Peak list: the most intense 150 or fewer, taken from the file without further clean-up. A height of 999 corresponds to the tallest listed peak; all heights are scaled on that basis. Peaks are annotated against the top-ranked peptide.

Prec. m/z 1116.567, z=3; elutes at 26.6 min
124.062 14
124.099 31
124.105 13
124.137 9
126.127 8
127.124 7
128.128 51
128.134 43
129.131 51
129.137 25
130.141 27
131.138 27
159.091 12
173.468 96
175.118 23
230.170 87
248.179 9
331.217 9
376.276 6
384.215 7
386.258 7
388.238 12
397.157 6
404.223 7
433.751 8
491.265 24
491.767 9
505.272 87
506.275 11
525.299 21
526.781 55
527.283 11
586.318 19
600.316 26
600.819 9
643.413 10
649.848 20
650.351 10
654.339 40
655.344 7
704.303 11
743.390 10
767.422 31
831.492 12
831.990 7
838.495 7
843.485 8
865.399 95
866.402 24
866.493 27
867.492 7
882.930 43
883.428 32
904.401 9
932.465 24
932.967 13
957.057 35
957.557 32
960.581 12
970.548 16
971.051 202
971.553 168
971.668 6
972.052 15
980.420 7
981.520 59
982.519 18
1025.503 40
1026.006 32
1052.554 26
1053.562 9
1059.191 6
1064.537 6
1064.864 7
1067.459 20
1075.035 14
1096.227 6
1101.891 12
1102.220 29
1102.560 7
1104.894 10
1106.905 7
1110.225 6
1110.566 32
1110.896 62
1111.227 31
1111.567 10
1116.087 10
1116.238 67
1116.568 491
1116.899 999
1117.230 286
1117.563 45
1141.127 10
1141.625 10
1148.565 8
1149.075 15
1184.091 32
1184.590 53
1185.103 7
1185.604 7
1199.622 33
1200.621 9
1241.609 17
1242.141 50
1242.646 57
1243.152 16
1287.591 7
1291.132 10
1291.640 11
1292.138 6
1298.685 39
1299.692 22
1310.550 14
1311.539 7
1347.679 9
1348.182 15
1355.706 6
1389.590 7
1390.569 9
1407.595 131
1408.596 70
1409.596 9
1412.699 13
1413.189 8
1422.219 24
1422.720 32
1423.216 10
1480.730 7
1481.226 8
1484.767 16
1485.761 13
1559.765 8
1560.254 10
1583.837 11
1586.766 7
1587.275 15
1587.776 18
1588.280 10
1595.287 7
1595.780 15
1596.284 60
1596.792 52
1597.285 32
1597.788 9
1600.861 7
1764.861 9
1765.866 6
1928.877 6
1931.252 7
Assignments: 175.12 is y1 +R | 404.22 is y4 +SAA | 505.27 is y5 +T | 865.40 is y9 | 980.42 is y10 +D | 1067.46 is y11 +S | 1310.55 is y14 +GGE | 1407.60 is y15 +P | 704.30 is y15(2+) | 1764.86 is y16 +K[TMT6plex] | 882.93 is y16(2+) | 932.47 is y17(2+) +V | 1025.50 is y18(2+) +W | 1075.04 is y19(2+) +V | 1148.57 is y20(2+) +F | 1184.09 is y21(2+) +A | 1241.61 is y22(2+) +D | 1291.13 is y23(2+) +V | 1347.68 is y24(2+) +L | 1480.73 is y26(2+) +HE | 331.22 is b1 +[TMT6plex]-T | 388.24 is b2 +G | 525.30 is b3 +H | 654.34 is b4 +E | 767.42 is b5 +L | 384.22 is b5(2+) | 866.49 is b6 +V | 433.75 is b6(2+) | 981.52 is b7 +D | 491.27 is b7(2+) | 1052.55 is b8 +A | 526.78 is b8(2+) | 1199.62 is b9 +F | 600.32 is b9(2+) | 1298.69 is b10 +V | 649.85 is b10(2+) | 1484.77 is b11 +W | 1583.84 is b12 +V | 971.05 is b13(2+) +K[TMT6plex] | 1141.13 is b17(2+) | 1242.14 is b19(2+) +SD | 1422.22 is b23(2+) | 1587.28 is b27(2+) | 1389.59 is y15-H2O | 1390.57 is y15-NH3 | 1355.71 is b22-H2O(2+) | 838.50 is a6 | 1110.57 is parent-H2O(3+) | 1116.57 is parent(3+) | 643.41 is internal WVK[TMT6plex] | 159.09 is imm. W | 230.17 is whole tag | 126.13 is reporter | 127.12 is reporter | 128.13 is reporter | 128.13 is reporter | 129.13 is reporter | 129.14 is reporter | 130.14 is reporter | 131.14 is reporter | 491.77 is b7(2+) M+1 | 506.28 is y5 M+1 | 527.28 is b8(2+) M+1 | 600.82 is b9(2+) M+1 | 650.35 is b10(2+) M+1 | 655.34 is b4 M+1 | 866.40 is y9 M+1 | 867.49 is b6 M+1 | 883.43 is y16(2+) M+1 | 932.97 is y17(2+) M+1 | 971.55 is b13(2+) M+1 | 972.05 is b13(2+) M+2 | 982.52 is b7 M+1 | 1026.01 is y18(2+) M+1 | 1053.56 is b8 M+1 | 1110.90 is parent-H2O(3+) M+1 | 1111.23 is parent-H2O(3+) M+2 | 1111.57 is parent-H2O(3+) M+3 | 1116.90 is parent(3+) M+1 | 1117.23 is parent(3+) M+2 | 1117.56 is parent(3+) M+3 | 1141.63 is b17(2+) M+1 | 1149.08 is y20(2+) M+1 | 1184.59 is y21(2+) M+1 | 1200.62 is b9 M+1 | 1242.65 is b19(2+) M+1 | 1243.15 is b19(2+) M+2 | 1291.64 is y23(2+) M+1 | 1292.14 is y23(2+) M+2 | 1299.69 is b10 M+1 | 1348.18 is y24(2+) M+1 | 1408.60 is y15 M+1 | 1409.60 is y15 M+2 | 1422.72 is b23(2+) M+1 | 1423.22 is b23(2+) M+2 | 1481.23 is y26(2+) M+1 | 1485.76 is b11 M+1 | 1587.78 is b27(2+) M+1 | 1588.28 is b27(2+) M+2 | 1765.87 is y16 M+1
Ranked matches:
1) [TMT6plex]-TGHELVDAFVWVK[TMT6plex]PGGESDGTSDTSAAR	very high, 99%
Modified residues: a TMT 6/10/11-plex tag on the N-terminus and a TMT 6/10/11-plex tag on K13 | Monoisotopic mass: 3346.6835 Da | Cleavages seen: 20 of 27 | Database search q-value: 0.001 | Precursor neutral mass: 3346.679 Da | Specificity: one end was not made by the enzyme | Order taken from the database: G15-E17, G20-D23, S25-A27

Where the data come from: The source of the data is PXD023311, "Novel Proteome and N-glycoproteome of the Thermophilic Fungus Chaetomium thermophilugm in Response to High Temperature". The specimen is from Thermochaetoides thermophila. Conditions of this sample: strain: CGMCC 3.17990; material: mycelium; medium: CCM medium; time: 3 days growth; temperature: 30, 50 and 55 °C mixed in one TMT set; fraction: 1. Cleavage enzyme: trypsin. The peptide ions were fragmented by HCD; the mass spectrometer was Q Exactive Plus.